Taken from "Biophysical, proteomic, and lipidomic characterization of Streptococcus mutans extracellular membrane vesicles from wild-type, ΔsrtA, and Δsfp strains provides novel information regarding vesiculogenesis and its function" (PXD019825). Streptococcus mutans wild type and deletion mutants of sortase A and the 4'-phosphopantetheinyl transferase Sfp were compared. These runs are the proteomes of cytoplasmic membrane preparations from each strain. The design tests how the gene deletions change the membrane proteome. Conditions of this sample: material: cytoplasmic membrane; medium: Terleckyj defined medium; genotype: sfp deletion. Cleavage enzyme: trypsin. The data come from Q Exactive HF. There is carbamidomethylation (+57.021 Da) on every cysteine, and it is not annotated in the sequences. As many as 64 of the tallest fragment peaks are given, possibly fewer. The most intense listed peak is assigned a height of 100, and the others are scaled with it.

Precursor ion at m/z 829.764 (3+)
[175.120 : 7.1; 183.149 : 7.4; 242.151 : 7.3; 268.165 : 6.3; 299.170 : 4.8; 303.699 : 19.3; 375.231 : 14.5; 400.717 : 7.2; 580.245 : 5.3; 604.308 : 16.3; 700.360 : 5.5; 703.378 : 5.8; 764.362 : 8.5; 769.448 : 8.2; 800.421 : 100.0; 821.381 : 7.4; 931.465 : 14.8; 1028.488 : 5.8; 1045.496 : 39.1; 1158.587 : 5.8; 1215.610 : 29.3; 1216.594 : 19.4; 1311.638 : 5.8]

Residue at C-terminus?
Arginine, i.e. R.

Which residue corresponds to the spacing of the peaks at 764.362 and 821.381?
The peaks are 57.019 apart, matching glycine (G) with residue mass 57.021.

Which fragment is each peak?
y1 = 175.120; y3 = 375.231; y5 = 604.308; y6 = 703.378; y7 = 800.421; y7++ = 400.717; y8 = 931.465; y9 = 1045.496; y10 = 1158.587; y11 = 1215.610; b5 = 580.245; b7 = 764.362; b8 = 821.381; y9-NH3 = 1028.488; b7-CH4SO = 700.360; int(LQ) = 242.151; int(IGP) = 268.165; int(LQG) = 299.170

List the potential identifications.
LGM[Oxidation]FDAIGPILQGLNMPVNDLSR, 99%